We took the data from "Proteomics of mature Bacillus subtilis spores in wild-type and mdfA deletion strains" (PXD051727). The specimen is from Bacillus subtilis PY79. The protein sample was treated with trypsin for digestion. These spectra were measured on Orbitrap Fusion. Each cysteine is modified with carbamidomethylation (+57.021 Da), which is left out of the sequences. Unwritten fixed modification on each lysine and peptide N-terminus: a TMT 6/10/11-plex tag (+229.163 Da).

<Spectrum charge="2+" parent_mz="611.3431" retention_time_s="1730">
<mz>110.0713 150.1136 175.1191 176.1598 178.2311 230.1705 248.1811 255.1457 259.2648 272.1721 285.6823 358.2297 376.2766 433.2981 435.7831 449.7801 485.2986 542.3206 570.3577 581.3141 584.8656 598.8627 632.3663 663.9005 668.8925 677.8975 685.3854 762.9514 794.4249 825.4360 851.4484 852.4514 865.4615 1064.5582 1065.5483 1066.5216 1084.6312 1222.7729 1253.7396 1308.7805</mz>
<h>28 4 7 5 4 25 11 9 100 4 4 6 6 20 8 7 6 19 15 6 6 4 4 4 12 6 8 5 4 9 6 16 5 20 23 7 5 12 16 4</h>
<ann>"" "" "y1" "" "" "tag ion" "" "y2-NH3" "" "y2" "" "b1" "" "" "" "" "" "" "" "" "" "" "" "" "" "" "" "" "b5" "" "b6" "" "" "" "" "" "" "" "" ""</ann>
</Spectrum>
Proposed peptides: {"QATTYGVPR": 0.90}
Modified residues: only the fixed ones | Formula: C51[13C]4H89N14[15N]O16 | Monoisotopic mass: 1220.6716 Da | Precursor error: +0.0 ppm | Explained intensity: 13% | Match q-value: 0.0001 | Protein: Elongation factor G (fusA, P80868) | Protein positions: 122-130 | Order not shown by the fragments: A2-Y5